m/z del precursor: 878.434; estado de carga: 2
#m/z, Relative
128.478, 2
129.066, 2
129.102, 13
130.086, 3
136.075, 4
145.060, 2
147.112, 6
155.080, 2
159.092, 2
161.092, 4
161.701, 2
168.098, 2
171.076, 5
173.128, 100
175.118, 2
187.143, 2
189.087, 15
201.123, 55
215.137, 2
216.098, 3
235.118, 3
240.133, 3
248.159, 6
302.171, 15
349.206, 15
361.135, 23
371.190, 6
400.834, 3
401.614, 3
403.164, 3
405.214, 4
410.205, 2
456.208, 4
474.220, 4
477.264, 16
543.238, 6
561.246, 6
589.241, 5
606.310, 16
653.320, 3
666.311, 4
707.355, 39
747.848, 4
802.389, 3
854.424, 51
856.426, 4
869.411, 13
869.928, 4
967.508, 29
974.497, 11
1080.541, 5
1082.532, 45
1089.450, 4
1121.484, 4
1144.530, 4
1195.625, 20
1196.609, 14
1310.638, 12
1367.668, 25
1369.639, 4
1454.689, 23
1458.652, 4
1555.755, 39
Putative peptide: TVTSGDLDLFTEQTTK [0.99]
Modifications: none
Calculated monoisotopic mass: 1754.8574 Da
Matched intensity: 81%
Cleavages seen: 14 of 15
Protein: Stromal membrane-associated protein 1 (SMAP1, Q8IYB5)
Location: 276-291
Taxon: Homo sapiens
Residues the ladder does not order: T1-V2
Fragment assignments:
ion	m/z
y_1-H2O	129.102
y_1-NH3	130.086
int(SG)	145.060
y_1	147.112
int(TS-CO)	161.092
int(TS-H2O)	171.076
a_2	173.128
int(TS)	189.087
b_2	201.123
y_2	248.159
b_3	302.171
y_3	349.206
int(TSGD)	361.135
b_4-H2O	371.190
y_4	477.264
b_6-H2O	543.238
b_6	561.246
y_5	606.310
y_6	707.355
y_7	854.424
parent-NH3^2	869.928
y_8	967.508
y_9	1082.532
y_10	1195.625
y_11	1310.638
y_12	1367.668
y_13	1454.689
y_14	1555.755

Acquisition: The sample analysed here came from Homo sapiens. The sample: strain: K562; treatment: none (nuclear proteome); extract: nuclear extract, FASP digest; method: label-free, SAX fractionation; fraction: SAX pH 4. Which fragmentation method? HCD.